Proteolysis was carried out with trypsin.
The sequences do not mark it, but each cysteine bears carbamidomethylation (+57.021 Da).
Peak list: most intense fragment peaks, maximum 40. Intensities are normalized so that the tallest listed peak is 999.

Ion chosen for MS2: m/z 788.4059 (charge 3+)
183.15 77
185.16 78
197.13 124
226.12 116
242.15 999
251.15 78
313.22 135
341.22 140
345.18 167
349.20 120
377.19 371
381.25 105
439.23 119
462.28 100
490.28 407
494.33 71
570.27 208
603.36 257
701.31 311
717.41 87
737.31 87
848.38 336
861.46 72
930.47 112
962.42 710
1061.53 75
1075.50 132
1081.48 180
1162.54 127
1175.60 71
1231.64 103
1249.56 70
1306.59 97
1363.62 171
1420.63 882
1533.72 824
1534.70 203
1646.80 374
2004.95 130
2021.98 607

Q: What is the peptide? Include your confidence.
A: GAIVPAAHILGGGSSINFMMYTR, 0.99

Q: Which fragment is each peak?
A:
  197.13 internal-VP
  242.15 b3
  251.15 internal-HI
  313.22 a4
  341.22 b4
  345.18 internal-GSSI
  377.19 internal-PAAH
  381.25 internal-AIVP
  439.23 y3
  490.28 internal-PAAHI
  570.27 y4
  603.36 internal-PAAHIL
  701.31 y5
  717.41 b8
  848.38 y6
  962.42 y7
  1061.53 y20^2+
  1075.50 y8
  1162.54 y9
  1249.56 y10
  1306.59 y11
  1363.62 y12
  1420.63 y13
  1533.72 y14
  1646.80 y15